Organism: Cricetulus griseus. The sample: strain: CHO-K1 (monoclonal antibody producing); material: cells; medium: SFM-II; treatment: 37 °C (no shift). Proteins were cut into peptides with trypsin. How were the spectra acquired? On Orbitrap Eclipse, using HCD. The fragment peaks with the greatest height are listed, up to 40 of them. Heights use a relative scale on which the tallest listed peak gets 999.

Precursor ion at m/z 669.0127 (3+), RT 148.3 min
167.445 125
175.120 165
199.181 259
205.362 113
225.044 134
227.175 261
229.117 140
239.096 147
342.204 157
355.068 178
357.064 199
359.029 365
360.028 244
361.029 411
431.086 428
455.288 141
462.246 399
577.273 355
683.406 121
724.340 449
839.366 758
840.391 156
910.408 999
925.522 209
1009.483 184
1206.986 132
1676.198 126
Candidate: ILLDLVEEAVADFDACIR
How sure: 99%
Mods: none | Molecular formula: C89H145N21O29S | Error: -3.7 ppm | Bonds covered: 10 of 17 | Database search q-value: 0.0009
Annotated peaks:
910.408,y8
839.366,y7
724.340,y6
462.246,y4
577.273,y5
227.175,b2
199.181,a2
925.522,b8
1009.483,y9
175.120,y1
342.204,int. LLD
455.288,b4
229.117,int. LD